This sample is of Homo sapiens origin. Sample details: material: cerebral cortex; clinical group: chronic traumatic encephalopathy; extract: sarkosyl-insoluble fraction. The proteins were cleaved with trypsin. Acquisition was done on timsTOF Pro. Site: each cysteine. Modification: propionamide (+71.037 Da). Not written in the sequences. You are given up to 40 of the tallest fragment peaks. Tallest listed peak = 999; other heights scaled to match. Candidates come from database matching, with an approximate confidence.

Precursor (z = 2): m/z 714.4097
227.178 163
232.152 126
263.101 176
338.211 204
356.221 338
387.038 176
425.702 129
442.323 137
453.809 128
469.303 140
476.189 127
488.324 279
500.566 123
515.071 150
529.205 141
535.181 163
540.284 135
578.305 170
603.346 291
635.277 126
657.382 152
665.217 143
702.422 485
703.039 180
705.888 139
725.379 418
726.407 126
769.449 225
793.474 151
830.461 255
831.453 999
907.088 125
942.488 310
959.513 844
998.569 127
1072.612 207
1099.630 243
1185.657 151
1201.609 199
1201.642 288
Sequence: LLELQEVDSLLR, probability 0.99
Modified residues: none; Molecular formula: C63H110N16O21; Precursor mass error: +1.2 ppm; Explained intensity: 52%; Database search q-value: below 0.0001; Protein: Integrin beta-4 (ITGB4, P16144); Position in protein: 1061-1072; Organism: Homo sapiens; Precursor neutral mass: 1426.805 Da
Assignments:
m/z 227.178: b2
m/z 338.211: b3-H2O
m/z 356.221: b3
m/z 469.303: b4
m/z 488.324: y4
m/z 603.346: y5
m/z 702.422: y6
m/z 705.888: precursor-NH3^2
m/z 726.407: b6
m/z 831.453: y7
m/z 942.488: y8-NH3
m/z 959.513: y8
m/z 1072.612: y9
m/z 1201.642: y10